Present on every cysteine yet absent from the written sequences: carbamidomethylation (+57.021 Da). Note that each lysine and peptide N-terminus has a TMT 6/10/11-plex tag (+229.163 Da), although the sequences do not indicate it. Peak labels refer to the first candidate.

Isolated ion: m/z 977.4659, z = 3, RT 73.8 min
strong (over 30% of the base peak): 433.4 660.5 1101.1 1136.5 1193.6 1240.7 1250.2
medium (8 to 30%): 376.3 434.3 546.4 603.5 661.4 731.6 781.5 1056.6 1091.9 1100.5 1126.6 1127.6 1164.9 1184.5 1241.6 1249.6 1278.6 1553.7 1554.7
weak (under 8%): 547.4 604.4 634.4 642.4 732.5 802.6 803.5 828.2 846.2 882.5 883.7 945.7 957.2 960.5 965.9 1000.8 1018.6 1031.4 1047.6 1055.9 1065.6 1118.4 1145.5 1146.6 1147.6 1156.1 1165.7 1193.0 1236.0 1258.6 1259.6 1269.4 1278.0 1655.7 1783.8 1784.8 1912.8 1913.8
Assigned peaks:
mz,ion
376.3,y1
433.4,y2
546.4,y3
603.5,y4
660.5,y5
731.6,y6
802.6,y7
1018.6,y9
846.2,y15^2+
634.4,b4
781.5,b5
882.5,b6
1126.6,b8
1553.7,b12
828.2,b13^2+
1783.8,b14
1912.8,b15
957.2,b15^2+
1100.5,b18^2+
1136.5,b19^2+
1164.9,b20^2+
1193.0,b21^2+
1249.6,b22^2+
642.4,y5-H2O
1055.9,b17-H2O^2+
1091.9,b18-H2O^2+ or b18-NH3^2+
1240.7,b22-H2O^2+ or b9
434.3,y2 isotope
547.4,y3 isotope
604.4,y4 isotope
661.4,y5 isotope
732.5,y6 isotope
803.5,y7 isotope
1784.8,b14 isotope
Plausible peptides:
  ESSTFTDENPSETEESEAAGGIGK | 0.99
Chemical formula: C116[13C]8H194N28[15N]2O51; Matched intensity: 55%; Bonds covered: 16 of 23; Organism: Homo sapiens; Residues whose order the peaks leave open: E1-T4, D7-E8, P10-E12, S16-E17

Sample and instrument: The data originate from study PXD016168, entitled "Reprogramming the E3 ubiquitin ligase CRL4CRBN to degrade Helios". The sample was obtained from Homo sapiens. Conditions of this sample: run type: fraction series; strain: Jurkat; material: cells; health: T-cell acute lymphoblastic leukemia cell line; time: 4 hours; tmt channels: vehicle (DMSO) x3, ALV1 1 µM, ALV2 1 µM; fraction: 9. Digestion was done with trypsin. Run on Orbitrap Fusion Lumos, fragmented with CID. Expect fragment mass errors of up to 0.5 m/z.